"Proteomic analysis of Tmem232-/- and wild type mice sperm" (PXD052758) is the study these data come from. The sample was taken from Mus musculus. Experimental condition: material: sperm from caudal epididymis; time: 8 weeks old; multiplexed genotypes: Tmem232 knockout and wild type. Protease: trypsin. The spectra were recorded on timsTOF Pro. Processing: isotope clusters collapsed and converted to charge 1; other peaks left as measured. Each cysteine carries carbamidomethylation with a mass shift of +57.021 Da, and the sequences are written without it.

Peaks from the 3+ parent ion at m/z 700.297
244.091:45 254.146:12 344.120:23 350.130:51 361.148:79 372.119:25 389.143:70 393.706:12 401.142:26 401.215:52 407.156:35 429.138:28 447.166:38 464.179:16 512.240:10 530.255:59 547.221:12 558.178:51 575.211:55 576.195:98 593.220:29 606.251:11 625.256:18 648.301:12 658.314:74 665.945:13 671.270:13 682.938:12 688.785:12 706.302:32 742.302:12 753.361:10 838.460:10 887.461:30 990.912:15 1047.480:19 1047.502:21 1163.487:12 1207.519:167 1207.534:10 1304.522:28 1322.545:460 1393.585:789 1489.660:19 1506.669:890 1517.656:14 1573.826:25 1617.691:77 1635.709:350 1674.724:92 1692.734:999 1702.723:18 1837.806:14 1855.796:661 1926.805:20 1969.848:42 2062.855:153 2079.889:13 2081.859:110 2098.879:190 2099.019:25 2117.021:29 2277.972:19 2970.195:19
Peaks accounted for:
- 401.215: y3
- 530.255: y4
- 658.314: y5
- 393.706: y6++
- 887.461: y7
- 1047.480: y8
- 1207.519: y9
- 1322.545: y10
- 1393.585: y11
- 1506.669: y12
- 1635.709: y13
- 1692.734: y14
- 1855.796: y15
- 1969.848: y16
- 244.091: b2
- 407.156: b3
- 464.179: b4
- 593.220: b5
- 706.302: b6
- 512.240: y4-H2O
- 1304.522: y10-H2O
- 688.785: y11-NH3++
- 1489.660: y12-NH3
- 1617.691: y13-H2O
- 1674.724: y14-H2O
- 1837.806: y15-H2O
- 389.143: b3-H2O
- 575.211: b5-H2O
- 576.195: b5-NH3
- 2098.879: precursor
Top hit: ENYGELADCCTKQEPER
Probability correct: 99%
Other candidates: -
Chemical formula: C84H131N25O34S2 | Calculated mass: 2097.8732 Da | Bond coverage: 14 of 16 | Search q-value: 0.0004 | Protein: Albumin (Alb, P07724) | Position in protein: 106-122 | Species: Mus musculus